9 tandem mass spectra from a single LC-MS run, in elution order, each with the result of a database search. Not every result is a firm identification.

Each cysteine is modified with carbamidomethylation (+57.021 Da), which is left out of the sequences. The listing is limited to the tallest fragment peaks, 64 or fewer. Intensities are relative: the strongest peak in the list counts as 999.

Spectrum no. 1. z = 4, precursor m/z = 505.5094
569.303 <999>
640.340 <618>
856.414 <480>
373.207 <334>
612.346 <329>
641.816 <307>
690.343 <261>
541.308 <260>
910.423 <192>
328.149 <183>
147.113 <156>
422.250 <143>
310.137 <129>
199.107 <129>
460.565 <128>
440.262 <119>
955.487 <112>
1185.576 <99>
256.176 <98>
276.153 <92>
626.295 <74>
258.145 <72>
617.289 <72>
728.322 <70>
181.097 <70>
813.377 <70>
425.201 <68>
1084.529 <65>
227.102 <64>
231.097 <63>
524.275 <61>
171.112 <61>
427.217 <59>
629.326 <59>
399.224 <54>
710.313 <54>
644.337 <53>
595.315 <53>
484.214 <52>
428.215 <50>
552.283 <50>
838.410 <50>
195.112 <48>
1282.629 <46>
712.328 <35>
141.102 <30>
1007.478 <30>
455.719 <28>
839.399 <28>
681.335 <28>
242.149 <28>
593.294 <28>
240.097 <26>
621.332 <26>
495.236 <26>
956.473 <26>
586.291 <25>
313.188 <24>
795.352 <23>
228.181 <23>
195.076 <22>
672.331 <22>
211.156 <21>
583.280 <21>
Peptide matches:
1) RVPSEAPPTEVPDRDPEK, 99%
Fragment matches:
569.303 <999> [b5]
640.340 <618> [b6]
856.414 <480> [y7]
373.207 <334> [y3]
612.346 <329> [a6]
641.816 <307> [y11(2+)]
690.343 <261> [y12(2+)]
541.308 <260> [a5]
910.423 <192> [unassigned]
328.149 <183> [internal-PTE]
147.113 <156> [y1]
422.250 <143> [b4-18]
310.137 <129> [internal-PTE-18]
199.107 <129> [internal-PT]
460.565 <128> [y12(3+)]
440.262 <119> [b4]
955.487 <112> [y8]
1185.576 <99> [y10]
256.176 <98> [b2]
276.153 <92> [y2]
626.295 <74> [unassigned]
258.145 <72> [y2-18]
617.289 <72> [unassigned]
728.322 <70> [unassigned]
181.097 <70> [internal-PT-18]
813.377 <70> [unassigned]
425.201 <68> [internal-PPTE]
1084.529 <65> [y9]
227.102 <64> [internal-PE]
231.097 <63> [internal-TE]
524.275 <61> [internal-PPTEV]
171.112 <61> [internal-PT-28]
427.217 <59> [internal-PTEV]
629.326 <59> [unassigned]
399.224 <54> [unassigned]
710.313 <54> [internal-PDRDPE]
644.337 <53> [y5]
595.315 <53> [unassigned]
484.214 <52> [internal-PDRD]
428.215 <50> [y11(3+)]
552.283 <50> [b5-17]
838.410 <50> [y7-18]
195.112 <48> [internal-PP]
1282.629 <46> [y11]
712.328 <35> [unassigned]
141.102 <30> [unassigned]
1007.478 <30> [unassigned]
455.719 <28> [unassigned]
839.399 <28> [y7-17]
681.335 <28> [y12-18(2+)]
242.149 <28> [unassigned]
593.294 <28> [y10(2+)]
240.097 <26> [unassigned]
621.332 <26> [unassigned]
495.236 <26> [unassigned]
956.473 <26> [unassigned]
586.291 <25> [unassigned]
313.188 <24> [unassigned]
795.352 <23> [unassigned]
228.181 <23> [a2]
195.076 <22> [unassigned]
672.331 <22> [unassigned]
211.156 <21> [unassigned]
583.280 <21> [unassigned]

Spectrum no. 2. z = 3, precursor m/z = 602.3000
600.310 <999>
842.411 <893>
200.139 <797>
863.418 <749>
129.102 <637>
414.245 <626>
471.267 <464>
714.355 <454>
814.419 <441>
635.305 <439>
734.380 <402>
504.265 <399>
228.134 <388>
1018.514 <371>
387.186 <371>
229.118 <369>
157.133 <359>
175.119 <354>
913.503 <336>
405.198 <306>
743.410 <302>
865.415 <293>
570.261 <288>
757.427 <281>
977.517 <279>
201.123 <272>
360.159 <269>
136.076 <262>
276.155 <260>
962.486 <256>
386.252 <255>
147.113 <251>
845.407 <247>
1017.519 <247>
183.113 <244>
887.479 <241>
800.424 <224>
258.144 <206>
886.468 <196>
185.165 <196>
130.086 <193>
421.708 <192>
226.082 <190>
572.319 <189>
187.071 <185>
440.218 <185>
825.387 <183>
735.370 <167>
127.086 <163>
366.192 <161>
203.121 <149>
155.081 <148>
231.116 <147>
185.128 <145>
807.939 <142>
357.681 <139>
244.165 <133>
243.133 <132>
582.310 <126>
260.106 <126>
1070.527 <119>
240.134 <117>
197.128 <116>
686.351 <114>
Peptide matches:
1) RGSIGENQVEVMVEEK via the M+1 peak, 90%
Fragment matches:
600.310 <999> [b6]
842.411 <893> [b8]
200.139 <797> [internal-QV-28]
863.418 <749> [y7]
129.102 <637> [y1-18]
414.245 <626> [b4]
471.267 <464> [b5]
714.355 <454> [b7]
814.419 <441> [a8]
635.305 <439> [y5]
734.380 <402> [y6]
504.265 <399> [y4]
228.134 <388> [internal-QV]
1018.514 <371> [unassigned]
387.186 <371> [y3-18]
229.118 <369> [internal-VE]
157.133 <359> [unassigned]
175.119 <354> [unassigned]
913.503 <336> [unassigned]
405.198 <306> [y3]
743.410 <302> [unassigned]
865.415 <293> [unassigned]
570.261 <288> [unassigned]
757.427 <281> [unassigned]
977.517 <279> [unassigned]
201.123 <272> [internal-SI]
360.159 <269> [internal-EVM]
136.076 <262> [unassigned]
276.155 <260> [y2]
962.486 <256> [y8]
386.252 <255> [a4]
147.113 <251> [y1]
845.407 <247> [y7-18]
1017.519 <247> [unassigned]
183.113 <244> [internal-SI-18]
887.479 <241> [unassigned]
800.424 <224> [unassigned]
258.144 <206> [y2-18]
886.468 <196> [unassigned]
185.165 <196> [unassigned]
130.086 <193> [y1-17]
421.708 <192> [b8(2+)]
226.082 <190> [unassigned]
572.319 <189> [a6]
187.071 <185> [internal-GE]
440.218 <185> [unassigned]
825.387 <183> [b8-17]
735.370 <167> [unassigned]
127.086 <163> [unassigned]
366.192 <161> [unassigned]
203.121 <149> [internal-VM-28]
155.081 <148> [unassigned]
231.116 <147> [internal-VM]
185.128 <145> [unassigned]
807.939 <142> [unassigned]
357.681 <139> [b7(2+)]
244.165 <133> [unassigned]
243.133 <132> [unassigned]
582.310 <126> [unassigned]
260.106 <126> [unassigned]
1070.527 <119> [b10]
240.134 <117> [unassigned]
197.128 <116> [unassigned]
686.351 <114> [unassigned]

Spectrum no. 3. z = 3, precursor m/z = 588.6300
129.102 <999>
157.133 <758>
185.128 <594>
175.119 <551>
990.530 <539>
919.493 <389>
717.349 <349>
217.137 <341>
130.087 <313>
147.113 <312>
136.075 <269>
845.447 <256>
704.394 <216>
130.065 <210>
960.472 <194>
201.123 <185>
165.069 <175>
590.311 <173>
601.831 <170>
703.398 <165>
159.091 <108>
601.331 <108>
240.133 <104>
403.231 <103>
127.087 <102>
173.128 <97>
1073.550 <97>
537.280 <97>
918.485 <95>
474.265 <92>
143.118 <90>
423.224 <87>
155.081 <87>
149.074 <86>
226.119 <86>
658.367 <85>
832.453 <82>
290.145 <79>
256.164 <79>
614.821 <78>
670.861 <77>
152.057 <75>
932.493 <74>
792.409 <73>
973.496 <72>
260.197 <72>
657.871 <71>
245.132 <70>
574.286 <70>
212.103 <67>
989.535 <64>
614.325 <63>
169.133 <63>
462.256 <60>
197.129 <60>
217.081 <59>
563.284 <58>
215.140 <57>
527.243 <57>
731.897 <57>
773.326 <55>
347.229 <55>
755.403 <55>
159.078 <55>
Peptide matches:
1) [Carbamyl]-MQM[Oxidation]LKLDKENALDR, 45%
2) [Carbamyl]-M[Oxidation]QMLKLDKENALDR, 25%
3) [Carbamyl]-M[Oxidation]QMLKLDKENAIDR, 25%
Fragment matches, assuming the first:
129.102 <999> [unassigned]
157.133 <758> [unassigned]
185.128 <594> [unassigned]
175.119 <551> [y1]
990.530 <539> [unassigned]
919.493 <389> [unassigned]
717.349 <349> [y6]
217.137 <341> [unassigned]
130.087 <313> [unassigned]
147.113 <312> [unassigned]
136.075 <269> [unassigned]
845.447 <256> [y7]
704.394 <216> [unassigned]
130.065 <210> [unassigned]
960.472 <194> [y8]
201.123 <185> [unassigned]
165.069 <175> [unassigned]
590.311 <173> [unassigned]
601.831 <170> [unassigned]
703.398 <165> [unassigned]
159.091 <108> [unassigned]
601.331 <108> [y10(2+)]
240.133 <104> [unassigned]
403.231 <103> [y3]
127.087 <102> [unassigned]
173.128 <97> [unassigned]
1073.550 <97> [y9]
537.280 <97> [y9(2+)]
918.485 <95> [unassigned]
474.265 <92> [y4]
143.118 <90> [unassigned]
423.224 <87> [y7(2+)]
155.081 <87> [unassigned]
149.074 <86> [unassigned]
226.119 <86> [unassigned]
658.367 <85> [y11(2+) iso1]
832.453 <82> [unassigned]
290.145 <79> [y2]
256.164 <79> [unassigned]
614.821 <78> [unassigned]
670.861 <77> [unassigned]
152.057 <75> [unassigned]
932.493 <74> [unassigned]
792.409 <73> [unassigned]
973.496 <72> [unassigned]
260.197 <72> [unassigned]
657.871 <71> [y11(2+)]
245.132 <70> [unassigned]
574.286 <70> [unassigned]
212.103 <67> [unassigned]
989.535 <64> [unassigned]
614.325 <63> [unassigned]
169.133 <63> [unassigned]
462.256 <60> [unassigned]
197.129 <60> [unassigned]
217.081 <59> [unassigned]
563.284 <58> [unassigned]
215.140 <57> [unassigned]
527.243 <57> [unassigned]
731.897 <57> [unassigned]
773.326 <55> [unassigned]
347.229 <55> [unassigned]
755.403 <55> [unassigned]
159.078 <55> [unassigned]

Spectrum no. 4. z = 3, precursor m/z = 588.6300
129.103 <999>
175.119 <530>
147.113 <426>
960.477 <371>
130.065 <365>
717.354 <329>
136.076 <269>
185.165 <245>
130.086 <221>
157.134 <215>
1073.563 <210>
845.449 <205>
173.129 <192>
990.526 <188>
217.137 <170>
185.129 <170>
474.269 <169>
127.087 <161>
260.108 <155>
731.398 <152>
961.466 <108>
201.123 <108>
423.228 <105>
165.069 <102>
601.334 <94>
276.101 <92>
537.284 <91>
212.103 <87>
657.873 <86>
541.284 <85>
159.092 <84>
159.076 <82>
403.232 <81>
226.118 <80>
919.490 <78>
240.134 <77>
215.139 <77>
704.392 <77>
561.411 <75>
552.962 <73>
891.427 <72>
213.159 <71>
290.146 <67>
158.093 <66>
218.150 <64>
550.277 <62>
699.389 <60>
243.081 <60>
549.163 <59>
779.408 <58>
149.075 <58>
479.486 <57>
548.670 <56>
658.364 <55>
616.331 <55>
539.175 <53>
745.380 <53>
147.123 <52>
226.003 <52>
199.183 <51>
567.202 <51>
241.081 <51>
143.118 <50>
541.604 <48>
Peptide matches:
1) [Carbamyl]-MQM[Oxidation]LKLDKENAIDR, 80%
2) [Carbamyl]-M[Oxidation]QMLKLDKENAIDR, 10%
3) [Carbamyl]-M[Oxidation]QMLKLDKENALDR, 10%
Fragment matches, assuming the first:
129.103 <999> [unassigned]
175.119 <530> [y1]
147.113 <426> [unassigned]
960.477 <371> [y8]
130.065 <365> [unassigned]
717.354 <329> [y6]
136.076 <269> [unassigned]
185.165 <245> [unassigned]
130.086 <221> [unassigned]
157.134 <215> [unassigned]
1073.563 <210> [y9]
845.449 <205> [y7]
173.129 <192> [unassigned]
990.526 <188> [unassigned]
217.137 <170> [unassigned]
185.129 <170> [unassigned]
474.269 <169> [y4]
127.087 <161> [unassigned]
260.108 <155> [unassigned]
731.398 <152> [y12(2+)]
961.466 <108> [unassigned]
201.123 <108> [unassigned]
423.228 <105> [y7(2+)]
165.069 <102> [unassigned]
601.334 <94> [y10(2+)]
276.101 <92> [unassigned]
537.284 <91> [y9(2+)]
212.103 <87> [unassigned]
657.873 <86> [y11(2+)]
541.284 <85> [unassigned]
159.092 <84> [unassigned]
159.076 <82> [unassigned]
403.232 <81> [y3]
226.118 <80> [unassigned]
919.490 <78> [unassigned]
240.134 <77> [unassigned]
215.139 <77> [unassigned]
704.392 <77> [unassigned]
561.411 <75> [unassigned]
552.962 <73> [unassigned]
891.427 <72> [unassigned]
213.159 <71> [unassigned]
290.146 <67> [y2]
158.093 <66> [y1-17]
218.150 <64> [unassigned]
550.277 <62> [unassigned]
699.389 <60> [y12-64(2+)]
243.081 <60> [unassigned]
549.163 <59> [unassigned]
779.408 <58> [unassigned]
149.075 <58> [unassigned]
479.486 <57> [unassigned]
548.670 <56> [unassigned]
658.364 <55> [unassigned]
616.331 <55> [unassigned]
539.175 <53> [unassigned]
745.380 <53> [unassigned]
147.123 <52> [unassigned]
226.003 <52> [unassigned]
199.183 <51> [unassigned]
567.202 <51> [unassigned]
241.081 <51> [unassigned]
143.118 <50> [unassigned]
541.604 <48> [unassigned]

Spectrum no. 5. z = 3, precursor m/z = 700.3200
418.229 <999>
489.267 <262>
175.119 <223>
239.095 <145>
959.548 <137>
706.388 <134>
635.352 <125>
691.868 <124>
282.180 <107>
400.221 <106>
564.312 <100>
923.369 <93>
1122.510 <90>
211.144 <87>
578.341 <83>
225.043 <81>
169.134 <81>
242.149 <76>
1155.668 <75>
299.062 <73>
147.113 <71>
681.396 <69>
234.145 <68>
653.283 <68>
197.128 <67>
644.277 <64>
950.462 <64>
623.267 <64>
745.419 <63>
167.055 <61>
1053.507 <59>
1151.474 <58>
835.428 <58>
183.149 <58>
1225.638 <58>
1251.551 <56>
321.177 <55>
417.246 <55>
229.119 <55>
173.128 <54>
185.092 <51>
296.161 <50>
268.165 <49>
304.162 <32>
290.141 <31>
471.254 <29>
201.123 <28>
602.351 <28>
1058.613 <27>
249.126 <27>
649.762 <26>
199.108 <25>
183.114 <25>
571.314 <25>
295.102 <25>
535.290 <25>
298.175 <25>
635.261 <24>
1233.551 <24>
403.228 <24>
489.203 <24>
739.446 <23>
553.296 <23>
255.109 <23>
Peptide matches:
1) TTTTN[Deamidated]TQVEGDDEAAFLER, 55%
2) TTTTNTQ[Deamidated]VEGDDEAAFLER, 40%
Positional isomers that this scan does not fully resolve.
Fragment matches, assuming the first:
418.229 <999> [unassigned]
489.267 <262> [unassigned]
175.119 <223> [y1]
239.095 <145> [unassigned]
959.548 <137> [unassigned]
706.388 <134> [y6]
635.352 <125> [y5]
691.868 <124> [unassigned]
282.180 <107> [unassigned]
400.221 <106> [y3-17]
564.312 <100> [y4]
923.369 <93> [unassigned]
1122.510 <90> [y10]
211.144 <87> [unassigned]
578.341 <83> [unassigned]
225.043 <81> [unassigned]
169.134 <81> [unassigned]
242.149 <76> [unassigned]
1155.668 <75> [unassigned]
299.062 <73> [unassigned]
147.113 <71> [unassigned]
681.396 <69> [unassigned]
234.145 <68> [unassigned]
653.283 <68> [unassigned]
197.128 <67> [unassigned]
644.277 <64> [unassigned]
950.462 <64> [y8]
623.267 <64> [unassigned]
745.419 <63> [unassigned]
167.055 <61> [unassigned]
1053.507 <59> [unassigned]
1151.474 <58> [unassigned]
835.428 <58> [y7]
183.149 <58> [unassigned]
1225.638 <58> [unassigned]
1251.551 <56> [y11]
321.177 <55> [unassigned]
417.246 <55> [y3]
229.119 <55> [unassigned]
173.128 <54> [unassigned]
185.092 <51> [b2-18]
296.161 <50> [unassigned]
268.165 <49> [unassigned]
304.162 <32> [y2]
290.141 <31> [unassigned]
471.254 <29> [unassigned]
201.123 <28> [unassigned]
602.351 <28> [unassigned]
1058.613 <27> [unassigned]
249.126 <27> [unassigned]
649.762 <26> [unassigned]
199.108 <25> [unassigned]
183.114 <25> [unassigned]
571.314 <25> [unassigned]
295.102 <25> [unassigned]
535.290 <25> [unassigned]
298.175 <25> [unassigned]
635.261 <24> [unassigned]
1233.551 <24> [y11-18]
403.228 <24> [unassigned]
489.203 <24> [unassigned]
739.446 <23> [unassigned]
553.296 <23> [unassigned]
255.109 <23> [unassigned]

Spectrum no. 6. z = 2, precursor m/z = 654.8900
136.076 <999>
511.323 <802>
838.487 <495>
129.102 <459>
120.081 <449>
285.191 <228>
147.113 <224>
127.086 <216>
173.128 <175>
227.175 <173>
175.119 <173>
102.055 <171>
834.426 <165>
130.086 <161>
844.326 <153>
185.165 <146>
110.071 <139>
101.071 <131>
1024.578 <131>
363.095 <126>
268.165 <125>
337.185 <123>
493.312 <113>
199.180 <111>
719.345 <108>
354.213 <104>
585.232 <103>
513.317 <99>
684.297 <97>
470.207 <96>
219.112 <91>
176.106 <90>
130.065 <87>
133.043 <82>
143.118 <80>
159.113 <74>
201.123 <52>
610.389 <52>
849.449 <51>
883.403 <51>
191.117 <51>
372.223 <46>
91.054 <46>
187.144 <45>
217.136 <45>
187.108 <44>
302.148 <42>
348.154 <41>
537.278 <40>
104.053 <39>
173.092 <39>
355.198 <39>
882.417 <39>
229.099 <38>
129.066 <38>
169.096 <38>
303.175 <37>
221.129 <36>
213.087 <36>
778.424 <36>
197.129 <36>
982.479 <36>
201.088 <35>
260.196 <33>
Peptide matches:
1) [Carbamyl]-LKSVPMVPPGIK, 95%
Fragment matches:
136.076 <999> [unassigned]
511.323 <802> [y5]
838.487 <495> [y8]
129.102 <459> [a1]
120.081 <449> [unassigned]
285.191 <228> [b2]
147.113 <224> [y1]
127.086 <216> [unassigned]
173.128 <175> [unassigned]
227.175 <173> [unassigned]
175.119 <173> [unassigned]
102.055 <171> [unassigned]
834.426 <165> [unassigned]
130.086 <161> [y1-17]
844.326 <153> [unassigned]
185.165 <146> [unassigned]
110.071 <139> [unassigned]
101.071 <131> [unassigned]
1024.578 <131> [y10]
363.095 <126> [unassigned]
268.165 <125> [b2-17]
337.185 <123> [unassigned]
493.312 <113> [unassigned]
199.180 <111> [unassigned]
719.345 <108> [unassigned]
354.213 <104> [b3-18]
585.232 <103> [unassigned]
513.317 <99> [unassigned]
684.297 <97> [unassigned]
470.207 <96> [unassigned]
219.112 <91> [unassigned]
176.106 <90> [unassigned]
130.065 <87> [unassigned]
133.043 <82> [unassigned]
143.118 <80> [unassigned]
159.113 <74> [unassigned]
201.123 <52> [unassigned]
610.389 <52> [y6]
849.449 <51> [unassigned]
883.403 <51> [unassigned]
191.117 <51> [unassigned]
372.223 <46> [b3]
91.054 <46> [unassigned]
187.144 <45> [unassigned]
217.136 <45> [unassigned]
187.108 <44> [unassigned]
302.148 <42> [unassigned]
348.154 <41> [unassigned]
537.278 <40> [unassigned]
104.053 <39> [immonium M]
173.092 <39> [unassigned]
355.198 <39> [b3-17]
882.417 <39> [unassigned]
229.099 <38> [unassigned]
129.066 <38> [unassigned]
169.096 <38> [unassigned]
303.175 <37> [unassigned]
221.129 <36> [unassigned]
213.087 <36> [unassigned]
778.424 <36> [unassigned]
197.129 <36> [unassigned]
982.479 <36> [unassigned]
201.088 <35> [unassigned]
260.196 <33> [y2]

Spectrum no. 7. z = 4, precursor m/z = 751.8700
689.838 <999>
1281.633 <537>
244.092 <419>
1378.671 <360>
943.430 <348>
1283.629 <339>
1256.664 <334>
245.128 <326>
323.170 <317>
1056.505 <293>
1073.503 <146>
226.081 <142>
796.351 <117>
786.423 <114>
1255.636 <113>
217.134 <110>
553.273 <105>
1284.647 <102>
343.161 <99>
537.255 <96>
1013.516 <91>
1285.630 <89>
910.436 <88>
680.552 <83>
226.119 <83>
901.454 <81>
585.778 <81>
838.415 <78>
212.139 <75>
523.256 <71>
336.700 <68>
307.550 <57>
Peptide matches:
1) ENVPENSRPATGYPLPPQIFNESQYR via the M+1 peak, 85%
2) other, 15%
Fragment matches:
689.838 <999> [y11(2+)]
1281.633 <537> [y10]
244.092 <419> [b2]
1378.671 <360> [y11]
943.430 <348> [y7]
1283.629 <339> [unassigned]
1256.664 <334> [unassigned]
245.128 <326> [unassigned]
323.170 <317> [internal-PPQ]
1056.505 <293> [y8]
1073.503 <146> [unassigned]
226.081 <142> [b2-18]
796.351 <117> [y6]
786.423 <114> [unassigned]
1255.636 <113> [unassigned]
217.134 <110> [unassigned]
553.273 <105> [y4]
1284.647 <102> [unassigned]
343.161 <99> [b3]
537.255 <96> [unassigned]
1013.516 <91> [unassigned]
1285.630 <89> [unassigned]
910.436 <88> [b17(2+)]
680.552 <83> [unassigned]
226.119 <83> [internal-PQ]
901.454 <81> [b17-18(2+)]
585.778 <81> [unassigned]
838.415 <78> [unassigned]
212.139 <75> [unassigned]
523.256 <71> [unassigned]
336.700 <68> [unassigned]
307.550 <57> [unassigned]

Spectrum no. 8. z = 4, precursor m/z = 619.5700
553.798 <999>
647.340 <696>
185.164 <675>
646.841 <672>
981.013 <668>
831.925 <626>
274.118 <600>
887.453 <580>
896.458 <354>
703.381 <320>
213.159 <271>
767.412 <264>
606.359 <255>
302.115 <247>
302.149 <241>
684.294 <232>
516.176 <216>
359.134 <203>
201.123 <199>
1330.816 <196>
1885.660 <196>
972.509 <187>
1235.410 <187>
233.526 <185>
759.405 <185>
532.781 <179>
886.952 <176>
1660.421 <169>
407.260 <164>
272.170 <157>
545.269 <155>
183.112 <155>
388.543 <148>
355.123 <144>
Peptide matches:
1) VLDWGLQ[Deamidated]EQLWPHMEALRPR, 85%
2) other, 15%
Fragment matches:
553.798 <999> [y9(2+)]
647.340 <696> [y10(2+) iso1]
185.164 <675> [a2]
646.841 <672> [y10(2+)]
981.013 <668> [unassigned]
831.925 <626> [y13(2+)]
274.118 <600> [internal-DW-28]
887.453 <580> [y14-18(2+)]
896.458 <354> [y14(2+)]
703.381 <320> [y11(2+)]
213.159 <271> [b2]
767.412 <264> [y12(2+)]
606.359 <255> [unassigned]
302.115 <247> [internal-DW]
302.149 <241> [unassigned]
684.294 <232> [unassigned]
516.176 <216> [unassigned]
359.134 <203> [internal-DWG]
201.123 <199> [unassigned]
1330.816 <196> [unassigned]
1885.660 <196> [unassigned]
972.509 <187> [y16-18(2+)]
1235.410 <187> [unassigned]
233.526 <185> [unassigned]
759.405 <185> [unassigned]
532.781 <179> [unassigned]
886.952 <176> [unassigned]
1660.421 <169> [unassigned]
407.260 <164> [unassigned]
272.170 <157> [y2]
545.269 <155> [unassigned]
183.112 <155> [unassigned]
388.543 <148> [unassigned]
355.123 <144> [unassigned]

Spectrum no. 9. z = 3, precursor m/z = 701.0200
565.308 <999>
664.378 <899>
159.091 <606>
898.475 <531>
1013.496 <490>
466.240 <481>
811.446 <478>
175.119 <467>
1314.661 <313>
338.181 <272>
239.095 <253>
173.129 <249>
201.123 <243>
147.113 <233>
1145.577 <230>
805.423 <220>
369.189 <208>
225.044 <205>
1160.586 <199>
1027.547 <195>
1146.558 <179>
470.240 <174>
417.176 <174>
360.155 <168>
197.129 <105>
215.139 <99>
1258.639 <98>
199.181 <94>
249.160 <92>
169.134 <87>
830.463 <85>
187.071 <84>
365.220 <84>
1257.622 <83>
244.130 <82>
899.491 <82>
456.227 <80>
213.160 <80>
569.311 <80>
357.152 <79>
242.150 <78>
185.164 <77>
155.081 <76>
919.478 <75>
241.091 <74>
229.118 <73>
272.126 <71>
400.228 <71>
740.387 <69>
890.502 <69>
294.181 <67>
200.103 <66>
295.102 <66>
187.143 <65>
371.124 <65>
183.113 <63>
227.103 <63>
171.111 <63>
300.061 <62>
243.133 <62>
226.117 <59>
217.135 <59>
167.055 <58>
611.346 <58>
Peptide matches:
1) LSWTVAQ[Deamidated]GPFDSFVVQYR, 60%
2) LSWTVAQGPFDSFVVQYR via the M+1 peak, 35%
Either deamidation, or the instrument picked a heavier isotope.
Fragment matches, assuming the first:
565.308 <999> [y4]
664.378 <899> [y5]
159.091 <606> [immonium W]
898.475 <531> [y7]
1013.496 <490> [y8]
466.240 <481> [y3]
811.446 <478> [y6]
175.119 <467> [y1]
1314.661 <313> [unassigned]
338.181 <272> [y2]
239.095 <253> [unassigned]
173.129 <249> [a2]
201.123 <243> [b2]
147.113 <233> [unassigned]
1145.577 <230> [unassigned]
805.423 <220> [unassigned]
369.189 <208> [b3-18]
225.044 <205> [unassigned]
1160.586 <199> [unassigned]
1027.547 <195> [unassigned]
1146.558 <179> [unassigned]
470.240 <174> [b4-18]
417.176 <174> [internal-GPFD]
360.155 <168> [internal-PFD]
197.129 <105> [unassigned]
215.139 <99> [unassigned]
1258.639 <98> [unassigned]
199.181 <94> [unassigned]
249.160 <92> [unassigned]
169.134 <87> [unassigned]
830.463 <85> [unassigned]
187.071 <84> [internal-Q[Deamidated]G]
365.220 <84> [unassigned]
1257.622 <83> [y10]
244.130 <82> [unassigned]
899.491 <82> [unassigned]
456.227 <80> [unassigned]
213.160 <80> [unassigned]
569.311 <80> [b5-18]
357.152 <79> [unassigned]
242.150 <78> [unassigned]
185.164 <77> [unassigned]
155.081 <76> [internal-GP]
919.478 <75> [unassigned]
241.091 <74> [unassigned]
229.118 <73> [unassigned]
272.126 <71> [unassigned]
400.228 <71> [unassigned]
740.387 <69> [unassigned]
890.502 <69> [unassigned]
294.181 <67> [unassigned]
200.103 <66> [unassigned]
295.102 <66> [unassigned]
187.143 <65> [unassigned]
371.124 <65> [unassigned]
183.113 <63> [b2-18]
227.103 <63> [unassigned]
171.111 <63> [internal-VA]
300.061 <62> [unassigned]
243.133 <62> [unassigned]
226.117 <59> [unassigned]
217.135 <59> [unassigned]
167.055 <58> [unassigned]
611.346 <58> [unassigned]

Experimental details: Sampled organism(s): Homo sapiens. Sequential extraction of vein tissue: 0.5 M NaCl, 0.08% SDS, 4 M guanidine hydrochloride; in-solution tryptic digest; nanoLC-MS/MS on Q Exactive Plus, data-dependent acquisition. Conditions of this sample: material: saphenous vein tissue; clinical group: normal saphenous vein; extract: 0.5 M NaCl extract. Protease used: trypsin. Acquired with HCD fragmentation.